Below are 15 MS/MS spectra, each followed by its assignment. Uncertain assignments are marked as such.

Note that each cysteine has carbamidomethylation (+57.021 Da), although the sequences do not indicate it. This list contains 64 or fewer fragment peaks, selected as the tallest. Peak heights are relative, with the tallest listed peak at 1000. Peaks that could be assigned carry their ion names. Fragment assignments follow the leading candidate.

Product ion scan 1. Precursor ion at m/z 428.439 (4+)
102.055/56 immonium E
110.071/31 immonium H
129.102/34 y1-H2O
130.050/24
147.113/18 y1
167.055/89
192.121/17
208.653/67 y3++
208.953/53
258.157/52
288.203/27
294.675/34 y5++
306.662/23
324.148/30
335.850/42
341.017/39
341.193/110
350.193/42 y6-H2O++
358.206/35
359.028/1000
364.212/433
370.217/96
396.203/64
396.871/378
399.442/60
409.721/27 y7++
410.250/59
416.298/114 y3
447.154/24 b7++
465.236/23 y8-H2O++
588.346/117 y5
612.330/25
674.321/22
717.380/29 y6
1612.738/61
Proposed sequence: HKTS[Phospho]DDETEGDLRK
Confidence: 55%
Next best: HKT[Phospho]SDDETEGDLRK, probability 30%
These differ only in where the modification sits.

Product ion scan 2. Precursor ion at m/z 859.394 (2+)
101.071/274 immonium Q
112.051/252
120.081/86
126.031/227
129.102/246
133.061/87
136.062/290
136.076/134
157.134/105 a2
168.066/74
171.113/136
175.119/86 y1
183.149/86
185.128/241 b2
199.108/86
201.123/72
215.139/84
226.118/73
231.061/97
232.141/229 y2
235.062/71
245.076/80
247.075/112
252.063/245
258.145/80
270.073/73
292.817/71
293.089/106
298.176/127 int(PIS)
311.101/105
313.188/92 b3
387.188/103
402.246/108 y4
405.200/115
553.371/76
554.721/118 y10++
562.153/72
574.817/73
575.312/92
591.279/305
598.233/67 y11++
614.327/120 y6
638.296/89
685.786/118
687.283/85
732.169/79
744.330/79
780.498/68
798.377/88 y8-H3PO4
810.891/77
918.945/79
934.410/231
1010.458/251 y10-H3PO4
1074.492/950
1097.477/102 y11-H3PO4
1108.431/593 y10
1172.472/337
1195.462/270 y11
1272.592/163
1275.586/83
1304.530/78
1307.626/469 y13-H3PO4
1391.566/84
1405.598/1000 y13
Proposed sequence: ALQPISPDDS[Phospho]PDLGGR
Confidence: 99%

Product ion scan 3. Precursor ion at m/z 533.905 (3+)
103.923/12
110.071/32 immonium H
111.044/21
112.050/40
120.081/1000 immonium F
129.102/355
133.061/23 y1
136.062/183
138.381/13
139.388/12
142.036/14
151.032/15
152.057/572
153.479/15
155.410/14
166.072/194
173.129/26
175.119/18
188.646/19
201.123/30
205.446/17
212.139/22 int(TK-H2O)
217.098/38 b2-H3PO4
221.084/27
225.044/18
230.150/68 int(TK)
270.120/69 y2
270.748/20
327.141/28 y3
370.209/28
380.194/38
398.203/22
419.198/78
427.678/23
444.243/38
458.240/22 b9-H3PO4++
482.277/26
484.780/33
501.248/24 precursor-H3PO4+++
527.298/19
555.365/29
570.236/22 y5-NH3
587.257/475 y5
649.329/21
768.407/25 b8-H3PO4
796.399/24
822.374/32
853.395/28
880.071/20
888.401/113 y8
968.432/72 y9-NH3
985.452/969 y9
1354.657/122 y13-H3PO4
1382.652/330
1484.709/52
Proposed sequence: FS[Phospho]ATKPPGFPYGHN
Confidence: 95%

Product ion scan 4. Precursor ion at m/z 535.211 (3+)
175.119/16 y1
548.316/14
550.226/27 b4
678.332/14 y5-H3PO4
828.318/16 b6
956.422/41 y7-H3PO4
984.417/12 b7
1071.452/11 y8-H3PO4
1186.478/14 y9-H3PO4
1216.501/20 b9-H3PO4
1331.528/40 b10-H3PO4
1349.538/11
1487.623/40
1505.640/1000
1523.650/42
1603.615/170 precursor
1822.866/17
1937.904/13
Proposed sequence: YRDDYDRYS[Phospho]DR
Confidence: 90%

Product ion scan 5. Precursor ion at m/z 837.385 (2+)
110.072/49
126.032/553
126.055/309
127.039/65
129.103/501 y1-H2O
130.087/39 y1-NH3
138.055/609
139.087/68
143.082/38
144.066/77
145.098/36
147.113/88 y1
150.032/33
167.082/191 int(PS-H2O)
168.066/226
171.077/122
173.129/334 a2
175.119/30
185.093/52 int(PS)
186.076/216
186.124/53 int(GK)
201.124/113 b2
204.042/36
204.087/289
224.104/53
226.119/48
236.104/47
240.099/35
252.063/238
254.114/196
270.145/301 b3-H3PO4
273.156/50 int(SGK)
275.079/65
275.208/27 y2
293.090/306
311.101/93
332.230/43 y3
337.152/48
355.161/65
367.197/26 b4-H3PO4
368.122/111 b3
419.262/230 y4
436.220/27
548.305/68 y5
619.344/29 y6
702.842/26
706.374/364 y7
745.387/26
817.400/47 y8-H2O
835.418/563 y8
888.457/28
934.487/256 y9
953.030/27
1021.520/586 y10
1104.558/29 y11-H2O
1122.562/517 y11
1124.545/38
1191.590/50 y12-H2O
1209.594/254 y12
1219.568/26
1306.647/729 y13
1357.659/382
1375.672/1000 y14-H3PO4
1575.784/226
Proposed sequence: SIS[Phospho]PSTSVESAESGKK
Confidence: 98%

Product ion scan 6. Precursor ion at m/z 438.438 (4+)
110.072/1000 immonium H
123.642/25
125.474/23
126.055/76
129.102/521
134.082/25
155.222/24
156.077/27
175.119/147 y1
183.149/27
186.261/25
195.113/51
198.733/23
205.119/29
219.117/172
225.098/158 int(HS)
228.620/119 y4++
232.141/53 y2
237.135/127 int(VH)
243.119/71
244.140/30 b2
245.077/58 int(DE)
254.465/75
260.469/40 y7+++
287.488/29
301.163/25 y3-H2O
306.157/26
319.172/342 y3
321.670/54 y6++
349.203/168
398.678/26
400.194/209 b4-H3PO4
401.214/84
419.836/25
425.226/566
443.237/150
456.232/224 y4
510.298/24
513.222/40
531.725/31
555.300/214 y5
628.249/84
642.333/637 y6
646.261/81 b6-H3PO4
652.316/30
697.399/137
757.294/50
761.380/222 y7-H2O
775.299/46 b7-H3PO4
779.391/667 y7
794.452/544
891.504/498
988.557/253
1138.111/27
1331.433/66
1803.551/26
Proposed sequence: RSS[Phospho]SMDEVHSVHSGR
Confidence: 50%
Next best: RSSS[Phospho]MDEVHSVHSGR, probability 45%
These differ only in where the modification sits.

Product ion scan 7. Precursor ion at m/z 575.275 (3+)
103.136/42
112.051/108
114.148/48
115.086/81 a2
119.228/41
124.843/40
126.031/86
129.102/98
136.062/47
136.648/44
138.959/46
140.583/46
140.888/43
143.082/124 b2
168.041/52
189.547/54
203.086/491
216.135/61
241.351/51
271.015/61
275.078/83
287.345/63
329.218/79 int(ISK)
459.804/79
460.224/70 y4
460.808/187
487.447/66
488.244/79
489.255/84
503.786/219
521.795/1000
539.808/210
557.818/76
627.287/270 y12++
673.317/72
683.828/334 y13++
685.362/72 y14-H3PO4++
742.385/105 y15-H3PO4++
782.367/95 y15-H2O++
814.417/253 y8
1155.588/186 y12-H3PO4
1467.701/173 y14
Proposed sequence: AANTISKGS[Phospho]PGSINNGR
Confidence: 80%
Next best: AANTIS[Phospho]KGSPGSINNGR, probability 10%
These differ only in where the modification sits.

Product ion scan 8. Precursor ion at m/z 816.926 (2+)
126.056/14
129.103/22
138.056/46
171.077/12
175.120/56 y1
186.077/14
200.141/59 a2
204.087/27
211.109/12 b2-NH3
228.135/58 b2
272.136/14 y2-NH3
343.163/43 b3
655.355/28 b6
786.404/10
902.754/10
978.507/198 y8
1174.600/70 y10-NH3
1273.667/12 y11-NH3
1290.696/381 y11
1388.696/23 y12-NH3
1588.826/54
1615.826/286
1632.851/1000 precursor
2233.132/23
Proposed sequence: NLDVGRPTYTNLNR
Confidence: 90%

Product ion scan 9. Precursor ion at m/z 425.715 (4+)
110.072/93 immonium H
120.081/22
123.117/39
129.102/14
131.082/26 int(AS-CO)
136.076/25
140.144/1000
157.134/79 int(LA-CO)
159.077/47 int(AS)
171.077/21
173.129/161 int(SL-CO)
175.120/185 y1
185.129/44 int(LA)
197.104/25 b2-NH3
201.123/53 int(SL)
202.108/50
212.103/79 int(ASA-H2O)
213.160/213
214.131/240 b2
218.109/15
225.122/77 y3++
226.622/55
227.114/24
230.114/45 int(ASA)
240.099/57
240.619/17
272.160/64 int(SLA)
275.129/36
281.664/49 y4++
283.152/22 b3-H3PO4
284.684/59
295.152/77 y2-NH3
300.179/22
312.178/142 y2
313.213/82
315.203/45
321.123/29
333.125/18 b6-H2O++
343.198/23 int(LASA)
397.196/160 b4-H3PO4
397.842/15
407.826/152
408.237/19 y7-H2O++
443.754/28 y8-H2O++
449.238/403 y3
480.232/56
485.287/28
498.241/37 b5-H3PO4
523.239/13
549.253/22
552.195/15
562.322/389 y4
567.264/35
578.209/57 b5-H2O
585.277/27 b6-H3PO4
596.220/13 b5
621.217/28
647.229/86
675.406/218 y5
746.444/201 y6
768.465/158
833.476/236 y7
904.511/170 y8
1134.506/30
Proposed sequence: RGS[Phospho]NTSLASAIIHHR
Confidence: 99%

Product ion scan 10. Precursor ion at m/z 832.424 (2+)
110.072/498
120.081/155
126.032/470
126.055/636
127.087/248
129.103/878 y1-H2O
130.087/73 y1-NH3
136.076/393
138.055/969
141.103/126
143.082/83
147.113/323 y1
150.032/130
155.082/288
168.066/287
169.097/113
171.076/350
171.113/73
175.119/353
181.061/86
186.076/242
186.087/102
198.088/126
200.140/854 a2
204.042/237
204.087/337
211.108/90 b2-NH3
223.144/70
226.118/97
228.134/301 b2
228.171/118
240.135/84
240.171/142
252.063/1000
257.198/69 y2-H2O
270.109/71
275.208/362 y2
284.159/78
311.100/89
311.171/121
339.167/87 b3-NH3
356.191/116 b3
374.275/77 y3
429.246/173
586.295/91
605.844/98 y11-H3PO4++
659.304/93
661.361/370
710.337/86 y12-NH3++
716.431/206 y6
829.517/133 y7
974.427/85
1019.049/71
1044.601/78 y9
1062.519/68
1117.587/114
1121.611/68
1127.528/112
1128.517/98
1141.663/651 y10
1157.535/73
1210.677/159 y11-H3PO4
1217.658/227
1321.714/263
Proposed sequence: NLQS[Phospho]PSQLENVVKK
Confidence: 99%

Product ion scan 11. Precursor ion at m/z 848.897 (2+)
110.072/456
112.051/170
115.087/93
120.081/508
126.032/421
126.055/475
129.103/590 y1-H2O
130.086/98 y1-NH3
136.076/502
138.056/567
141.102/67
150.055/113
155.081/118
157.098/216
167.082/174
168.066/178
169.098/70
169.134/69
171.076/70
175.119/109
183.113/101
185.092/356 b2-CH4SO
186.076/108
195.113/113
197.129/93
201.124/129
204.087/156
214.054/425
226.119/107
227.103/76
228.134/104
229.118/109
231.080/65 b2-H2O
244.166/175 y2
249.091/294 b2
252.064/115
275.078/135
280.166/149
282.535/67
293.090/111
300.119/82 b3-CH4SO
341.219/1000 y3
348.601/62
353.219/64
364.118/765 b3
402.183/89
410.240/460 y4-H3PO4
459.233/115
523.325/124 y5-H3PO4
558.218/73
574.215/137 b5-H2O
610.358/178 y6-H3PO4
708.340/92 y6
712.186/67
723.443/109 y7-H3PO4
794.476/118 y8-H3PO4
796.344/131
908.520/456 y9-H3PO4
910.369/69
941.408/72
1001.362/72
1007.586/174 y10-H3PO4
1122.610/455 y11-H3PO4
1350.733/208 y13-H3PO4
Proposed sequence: TM[Oxidation]DLDVNALSIS[Phospho]PPK
Confidence: 98%

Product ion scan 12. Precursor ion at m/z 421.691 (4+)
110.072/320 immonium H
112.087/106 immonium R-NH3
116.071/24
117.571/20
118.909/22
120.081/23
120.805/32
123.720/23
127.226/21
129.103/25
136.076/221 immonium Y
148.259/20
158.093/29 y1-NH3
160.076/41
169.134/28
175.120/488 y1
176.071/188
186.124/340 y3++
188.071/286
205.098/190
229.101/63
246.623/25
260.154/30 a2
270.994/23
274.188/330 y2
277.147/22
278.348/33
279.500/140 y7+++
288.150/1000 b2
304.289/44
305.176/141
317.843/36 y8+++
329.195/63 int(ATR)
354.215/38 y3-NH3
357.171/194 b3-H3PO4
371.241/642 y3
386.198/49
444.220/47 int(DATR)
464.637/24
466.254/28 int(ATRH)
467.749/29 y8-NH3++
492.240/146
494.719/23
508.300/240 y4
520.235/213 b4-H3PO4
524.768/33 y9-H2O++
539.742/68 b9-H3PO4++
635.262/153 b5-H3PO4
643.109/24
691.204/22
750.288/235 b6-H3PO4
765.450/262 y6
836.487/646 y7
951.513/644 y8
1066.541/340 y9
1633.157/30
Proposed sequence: RMS[Phospho]YDDATRHPVR
Confidence: 99%

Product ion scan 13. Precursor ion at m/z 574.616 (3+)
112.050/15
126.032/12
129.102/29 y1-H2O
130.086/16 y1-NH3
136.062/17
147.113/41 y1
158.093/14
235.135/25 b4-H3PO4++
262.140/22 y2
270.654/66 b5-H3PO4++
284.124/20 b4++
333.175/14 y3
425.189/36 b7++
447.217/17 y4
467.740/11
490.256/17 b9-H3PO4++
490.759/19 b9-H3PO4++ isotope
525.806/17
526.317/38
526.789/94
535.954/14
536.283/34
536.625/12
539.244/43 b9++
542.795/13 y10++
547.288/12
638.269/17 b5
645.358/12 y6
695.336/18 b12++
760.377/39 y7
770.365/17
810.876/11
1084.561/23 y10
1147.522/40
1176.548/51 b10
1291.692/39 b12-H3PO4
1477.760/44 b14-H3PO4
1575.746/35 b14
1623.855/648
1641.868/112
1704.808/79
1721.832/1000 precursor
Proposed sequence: RRS[Phospho]SAPNLDVVNADK
Confidence: 50%
Next best: RRSS[Phospho]APNLDVVNADK, probability 45%
These differ only in where the modification sits.

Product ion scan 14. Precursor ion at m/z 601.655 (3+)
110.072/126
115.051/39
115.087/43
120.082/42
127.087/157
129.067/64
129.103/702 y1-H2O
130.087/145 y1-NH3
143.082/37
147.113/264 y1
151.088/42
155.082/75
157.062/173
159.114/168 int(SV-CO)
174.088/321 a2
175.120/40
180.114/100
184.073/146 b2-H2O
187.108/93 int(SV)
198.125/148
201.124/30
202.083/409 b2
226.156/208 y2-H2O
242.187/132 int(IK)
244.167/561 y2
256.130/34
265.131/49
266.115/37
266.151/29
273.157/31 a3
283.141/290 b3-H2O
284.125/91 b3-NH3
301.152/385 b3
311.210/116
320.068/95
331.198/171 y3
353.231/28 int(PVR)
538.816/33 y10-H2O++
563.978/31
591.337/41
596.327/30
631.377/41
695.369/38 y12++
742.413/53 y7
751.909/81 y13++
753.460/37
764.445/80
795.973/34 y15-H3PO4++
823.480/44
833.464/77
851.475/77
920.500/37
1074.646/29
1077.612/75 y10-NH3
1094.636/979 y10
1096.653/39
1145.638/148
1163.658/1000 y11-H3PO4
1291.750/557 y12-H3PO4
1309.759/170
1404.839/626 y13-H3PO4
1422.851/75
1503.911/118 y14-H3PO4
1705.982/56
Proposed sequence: NSVIKS[Phospho]PVRSPLNSPK
Confidence: 98%

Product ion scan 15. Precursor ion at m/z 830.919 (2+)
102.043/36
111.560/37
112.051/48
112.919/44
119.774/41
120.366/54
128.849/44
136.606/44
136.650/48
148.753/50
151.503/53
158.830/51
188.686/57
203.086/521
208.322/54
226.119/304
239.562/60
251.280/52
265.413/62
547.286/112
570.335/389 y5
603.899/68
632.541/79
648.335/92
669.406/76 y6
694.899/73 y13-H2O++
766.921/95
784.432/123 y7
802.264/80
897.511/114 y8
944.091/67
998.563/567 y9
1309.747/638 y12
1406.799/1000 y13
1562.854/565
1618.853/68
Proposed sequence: S[Phospho]SPPTLTIDVPINAR
Confidence: 55%
Next best: SS[Phospho]PPTLTIDVPINAR, probability 40%
These differ only in where the modification sits.

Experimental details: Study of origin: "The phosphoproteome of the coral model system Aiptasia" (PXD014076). Taxonomy: Exaiptasia diaphana. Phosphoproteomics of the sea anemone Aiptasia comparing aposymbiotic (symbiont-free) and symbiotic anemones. Digested with trypsin. Note that fragments of known charge are reported as if singly charged.